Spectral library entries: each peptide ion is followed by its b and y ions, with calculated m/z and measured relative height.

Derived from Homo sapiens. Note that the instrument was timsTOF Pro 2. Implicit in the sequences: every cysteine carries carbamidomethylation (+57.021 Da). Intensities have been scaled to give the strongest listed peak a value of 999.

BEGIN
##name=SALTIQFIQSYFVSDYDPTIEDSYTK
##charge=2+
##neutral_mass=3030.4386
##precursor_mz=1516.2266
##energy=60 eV
m/z|abundance|ion
411.2238|659|y3+
486.2922|988|b5+
498.2558|911|y4+
613.2828|746|y5+
742.3254|999|y6+
761.4192|779|b7+
874.5033|790|b8+
956.4571|680|y8+
1002.5619|604|b9+
1053.5099|615|y9+
1632.7275|209|y14+
END

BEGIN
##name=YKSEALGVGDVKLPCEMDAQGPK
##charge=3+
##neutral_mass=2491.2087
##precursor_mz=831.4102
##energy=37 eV
m/z|abundance|ion
292.1656|493|b2+
301.1870|869|y3+
566.7417|422|y10++
579.2773|266|b5+
623.2838|623|y11++
624.3351|642|b12++
680.8772|999|b13++
692.3614|175|b6+
736.8654|551|y13++
746.3502|441|y7+
749.3828|474|b7+
822.8896|344|y15++
848.4512|272|b8+
875.3928|227|y8+
900.9346|460|y17++
957.4766|493|y18++
992.9952|454|y19++
1020.4996|266|b10+
1035.4233|597|y9+
1096.5217|525|b20++
1101.0325|474|y21++
1132.4762|337|y10+
1165.0800|642|y22++
1360.7471|123|b13+
END

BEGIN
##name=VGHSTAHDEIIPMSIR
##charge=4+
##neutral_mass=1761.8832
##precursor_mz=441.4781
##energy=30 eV
m/z|abundance|ion
288.2030|267|y2+
294.1561|197|b3+
302.1678|219|y5++
345.6695|243|b7++
375.2350|320|y3+
381.1881|173|b4+
403.1830|744|b8++
467.7043|374|b9++
482.2358|113|b5+
506.2755|723|y4+
524.2463|163|b10++
553.2729|444|b6+
580.7884|195|b11++
603.3283|999|y5+
690.3318|153|b7+
716.4124|52|y6+
805.3588|332|b8+
934.4013|350|b9+
1047.4854|117|b10+
END